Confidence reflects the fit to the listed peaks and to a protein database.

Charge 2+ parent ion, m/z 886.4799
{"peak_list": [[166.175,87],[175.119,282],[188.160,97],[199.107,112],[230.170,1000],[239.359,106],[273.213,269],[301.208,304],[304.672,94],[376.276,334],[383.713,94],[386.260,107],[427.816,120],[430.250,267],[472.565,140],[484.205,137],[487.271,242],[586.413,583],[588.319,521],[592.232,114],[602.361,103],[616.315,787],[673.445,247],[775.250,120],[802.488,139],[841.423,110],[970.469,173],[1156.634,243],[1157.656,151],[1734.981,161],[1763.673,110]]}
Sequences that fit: {"[+229.1629]-AEGEPQEESPLK[+229.1629]": 0.99}
PTMs: a TMT 6/10/11-plex tag on the N-terminus and a TMT 6/10/11-plex tag on K12 | Elemental formula: C71[13C]8H128N16[15N]2O27 | Intensity explained: 73% | Cleavages seen: 9 of 11 | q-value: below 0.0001 | Protein: Bcl-2-associated transcription factor 1 (Bclaf1, Q8K019) | Protein positions: 169-180 | Order not fixed by the main ion series: P5-Q6, P10-L11
Interpreted peaks: 376.28 y1 +K[+229.1629], 586.41 y3 +PL, 673.45 y4 +S, 802.49 y5 +E, 1156.63 y8 +PQE, 301.21 b1 +[+229.1629]-A, 430.25 b2 +E, 487.27 b3 +G, 616.32 b4 +E, 841.42 b6 +PQ, 970.47 b7 +E, 273.21 a1, 588.32 a4, 484.21 int(EPQE), 230.17 tag ion

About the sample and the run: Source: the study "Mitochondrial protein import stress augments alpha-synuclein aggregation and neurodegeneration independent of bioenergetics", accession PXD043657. Sample: Mus musculus. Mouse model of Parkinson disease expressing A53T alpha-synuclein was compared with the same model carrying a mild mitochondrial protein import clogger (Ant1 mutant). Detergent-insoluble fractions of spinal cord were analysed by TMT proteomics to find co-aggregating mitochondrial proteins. The sample: material: spinal cord, Triton X-100 insoluble fraction; extract: 0.5% Triton X-100 insoluble fraction. Enzymatic digestion was performed using trypsin. Instrument of acquisition: Orbitrap Fusion Lumos.